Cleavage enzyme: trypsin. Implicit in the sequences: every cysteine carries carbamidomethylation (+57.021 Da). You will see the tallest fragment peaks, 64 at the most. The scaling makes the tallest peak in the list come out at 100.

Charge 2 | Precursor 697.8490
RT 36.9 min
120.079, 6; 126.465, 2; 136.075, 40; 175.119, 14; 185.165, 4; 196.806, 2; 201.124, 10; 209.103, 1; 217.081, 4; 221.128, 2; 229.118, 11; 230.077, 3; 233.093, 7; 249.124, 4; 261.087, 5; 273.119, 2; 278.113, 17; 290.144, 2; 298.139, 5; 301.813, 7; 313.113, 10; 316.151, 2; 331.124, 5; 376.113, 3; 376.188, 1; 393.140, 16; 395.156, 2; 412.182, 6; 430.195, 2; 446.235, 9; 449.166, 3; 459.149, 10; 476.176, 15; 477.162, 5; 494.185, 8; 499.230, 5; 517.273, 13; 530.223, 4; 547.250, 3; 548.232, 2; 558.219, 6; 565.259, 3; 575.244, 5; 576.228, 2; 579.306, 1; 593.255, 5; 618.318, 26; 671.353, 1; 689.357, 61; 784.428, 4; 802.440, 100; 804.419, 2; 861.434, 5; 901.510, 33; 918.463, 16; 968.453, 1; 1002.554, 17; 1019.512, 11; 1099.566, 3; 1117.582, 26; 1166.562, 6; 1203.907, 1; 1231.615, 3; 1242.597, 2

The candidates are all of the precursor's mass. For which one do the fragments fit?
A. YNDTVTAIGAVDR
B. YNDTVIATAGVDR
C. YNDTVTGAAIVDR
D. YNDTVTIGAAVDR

B, which is YNDTVIATAGVDR. Ion types: b and y; matched: 12 for A, 15 for B, 11 for C and 11 for D.

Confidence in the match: 0.99
Peaks accounted for:
- y8, 802.44
- y7, 689.36
- immonium Y, 136.08
- y9, 901.51
- y11, 1117.58
- y6, 618.32
- b2, 278.11
- y10, 1002.55
- b3, 393.14
- b4-H2O, 476.18
- y1, 175.12
- y5, 517.27
- int(TV), 201.12
- int(NDT-H2O), 313.11
- y4, 446.24
- b4, 494.19
- b5, 593.26
- b2-NH3, 261.09
- int(NDT), 331.12
- b5-H2O, 575.24
- b4-NH3, 477.16
- int(DTV-H2O), 298.14
- y8-H2O, 784.43
- int(DT), 217.08
- int(ND), 230.08
- a5, 565.26
- b3-NH3, 376.11
- y12, 1231.62
- y11-H2O, 1099.57
- y2, 290.14
- y2-NH3, 273.12
- int(NDTV), 430.20
- b5-NH3, 576.23
- int(DTV), 316.15
Likely also present: VEFTGGDSVQVTR, charge 2, m/z 697.85; its peaks: b2 229.12, b3 376.19, y7 804.42, y8 861.43, y9 918.46, y10 1019.51